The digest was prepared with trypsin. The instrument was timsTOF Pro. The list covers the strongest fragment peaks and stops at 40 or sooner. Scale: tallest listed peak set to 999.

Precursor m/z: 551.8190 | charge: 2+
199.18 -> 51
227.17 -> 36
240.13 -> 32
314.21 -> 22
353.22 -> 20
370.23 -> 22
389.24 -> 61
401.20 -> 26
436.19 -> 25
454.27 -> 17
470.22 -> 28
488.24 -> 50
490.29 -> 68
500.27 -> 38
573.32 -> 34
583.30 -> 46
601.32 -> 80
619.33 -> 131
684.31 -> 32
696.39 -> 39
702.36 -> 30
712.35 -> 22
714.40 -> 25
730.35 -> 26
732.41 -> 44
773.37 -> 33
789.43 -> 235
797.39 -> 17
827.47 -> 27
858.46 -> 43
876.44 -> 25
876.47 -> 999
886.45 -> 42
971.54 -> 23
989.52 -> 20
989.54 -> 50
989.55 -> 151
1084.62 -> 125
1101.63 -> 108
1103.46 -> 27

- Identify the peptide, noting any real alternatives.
  1. ILSGLETLEK 0.99

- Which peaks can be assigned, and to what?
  {"389.24": "y3", "490.29": "y4", "619.33": "y5", "732.41": "y6", "789.43": "y7", "876.47": "y8", "989.55": "y9", "227.17": "b2", "314.21": "b3", "714.40": "b7", "601.32": "y5-H2O", "858.46": "y8-H2O", "971.54": "y9-H2O", "353.22": "b4-H2O", "696.39": "b7-H2O", "199.18": "a2", "401.20": "int. GLET"}

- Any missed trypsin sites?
  No site was missed.

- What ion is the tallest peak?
  Peak m/z 876.47 -> y8: the last 8 residues (SGLETLEK), charge 1+.

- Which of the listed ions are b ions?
  b2, b3 and b7.